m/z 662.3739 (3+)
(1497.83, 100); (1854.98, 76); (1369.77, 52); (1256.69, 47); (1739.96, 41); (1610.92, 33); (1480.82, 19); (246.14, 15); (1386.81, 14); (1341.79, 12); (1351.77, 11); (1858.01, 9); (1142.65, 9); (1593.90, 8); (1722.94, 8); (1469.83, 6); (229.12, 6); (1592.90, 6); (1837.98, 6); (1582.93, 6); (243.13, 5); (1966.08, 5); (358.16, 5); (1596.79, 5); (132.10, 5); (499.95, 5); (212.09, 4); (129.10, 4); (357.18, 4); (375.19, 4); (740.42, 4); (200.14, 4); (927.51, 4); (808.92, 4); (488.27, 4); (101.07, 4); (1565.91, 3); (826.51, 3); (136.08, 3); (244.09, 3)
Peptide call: RLDKLTVTSQNLQLENL (confidence 99%)
Modified residues: none; Molecular formula: C85H149N25O29; Mass error: +2.3 ppm; Matched intensity: 75%; Bond coverage: 8 of 16; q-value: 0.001
What each peak is:
mz,ion
101.07,immonium Q
132.10,y1
229.12,y2-17
243.13,int. LE
244.09,int. EN
246.14,y2
357.18,y3-18
358.16,y3-17
375.19,y3
488.27,y4
740.42,b13-18^2
826.51,b7
927.51,b16^2
1142.65,b10
1256.69,b11
1341.79,a12
1351.77,b12-18
1369.77,b12
1469.83,a13
1480.82,b13-17
1497.83,b13
1582.93,a14
1592.90,b14-18
1593.90,b14-17
1610.92,b14
1722.94,b15-17
1739.96,b15

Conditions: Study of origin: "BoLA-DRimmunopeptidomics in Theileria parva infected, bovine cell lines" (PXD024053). Organism of origin: Bos taurus. Sample preparation did not include digestion with a protease.